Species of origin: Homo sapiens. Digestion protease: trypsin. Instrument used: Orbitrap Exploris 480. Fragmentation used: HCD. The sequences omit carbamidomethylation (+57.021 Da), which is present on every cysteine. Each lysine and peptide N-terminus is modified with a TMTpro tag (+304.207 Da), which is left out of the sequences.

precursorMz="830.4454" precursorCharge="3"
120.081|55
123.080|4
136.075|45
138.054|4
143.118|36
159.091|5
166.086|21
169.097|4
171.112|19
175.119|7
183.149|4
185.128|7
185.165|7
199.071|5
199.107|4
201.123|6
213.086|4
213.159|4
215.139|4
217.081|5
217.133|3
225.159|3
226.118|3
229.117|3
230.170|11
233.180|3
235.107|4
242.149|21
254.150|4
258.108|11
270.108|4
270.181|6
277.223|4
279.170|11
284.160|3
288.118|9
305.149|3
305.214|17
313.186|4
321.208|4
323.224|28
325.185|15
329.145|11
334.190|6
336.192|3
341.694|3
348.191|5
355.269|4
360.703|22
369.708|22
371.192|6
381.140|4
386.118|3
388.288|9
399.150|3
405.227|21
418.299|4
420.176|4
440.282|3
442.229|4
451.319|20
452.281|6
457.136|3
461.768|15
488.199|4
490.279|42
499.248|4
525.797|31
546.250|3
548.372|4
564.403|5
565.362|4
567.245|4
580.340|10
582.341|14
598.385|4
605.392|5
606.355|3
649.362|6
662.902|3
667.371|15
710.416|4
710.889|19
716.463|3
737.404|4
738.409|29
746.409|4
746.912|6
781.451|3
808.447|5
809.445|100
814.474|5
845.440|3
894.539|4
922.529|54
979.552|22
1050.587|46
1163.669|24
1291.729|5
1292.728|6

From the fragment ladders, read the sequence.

The precursor appears at m/z 830.4454 with charge 3+; its neutral mass is 2488.314 Da.

y ladder from the C-terminus, baseline water + proton = 19.018:
y1 166.086: +147.068 = F
y2 279.170: +113.084 = L/I
y3 336.192: +57.022 = G
Delta mass, final y ion to intact peptide (MH+): 2153.13 = residues not identified by this step

b ladder, starting at 1.007 for a proton, read from the N-terminus:
b1 452.281: +451.274 = F with the terminal +304.21
b2 580.340: +128.059 = Q
b3 667.371: +87.031 = S
b4 738.409: +71.038 = A
b5 809.445: +71.036 = A
b6 922.529: +113.084 = L/I
b7 979.552: +57.023 = G
b8 1050.587: +71.035 = A
b9 1163.669: +113.082 = L/I
b10 1291.729: +128.060 = Q

b 1291.729 plus y 336.192 differs from the neutral mass plus two protons by 862.41 = residues not identified by this step

These singly charged ions give only part of the sequence: FQSAALGALQ<862.41>GLF. Each L may be isoleucine.

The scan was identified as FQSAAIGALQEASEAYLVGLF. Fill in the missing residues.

EASEAYLV accounts for the 862.41 gap (calc. 862.407).
Calculated mass 2488.317 Da; observed 2488.314 Da.

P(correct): 99%
Fragment assignments: {"120.081": "imm F", "136.075": "imm Y", "143.118": "internal-IG-CO", "166.086": "y1", "171.112": "internal-IG", "185.128": "internal-AI", "185.165": "internal-LV-CO", "199.071": "internal-SE-H2O", "213.159": "internal-LV", "217.081": "internal-SE", "235.107": "internal-AY", "242.149": "internal-LQ", "258.108": "internal-QE", "270.108": "internal-EAS-H2O", "270.181": "internal-LVG", "279.170": "y2", "288.118": "internal-EAS", "305.214": "tag ion", "313.186": "internal-ALQ", "329.145": "internal-QEA", "336.192": "y3", "348.191": "internal-AYL", "371.192": "internal-LQE", "442.229": "internal-ALQE", "452.281": "b1", "580.340": "b2", "649.362": "b3-H2O", "667.371": "b3", "710.416": "a4", "738.409": "b4", "781.451": "a5", "809.445": "b5", "894.539": "a6", "922.529": "b6", "979.552": "b7", "1050.587": "b8", "1163.669": "b9", "1291.729": "b10", "1292.728": "b10 isotope"}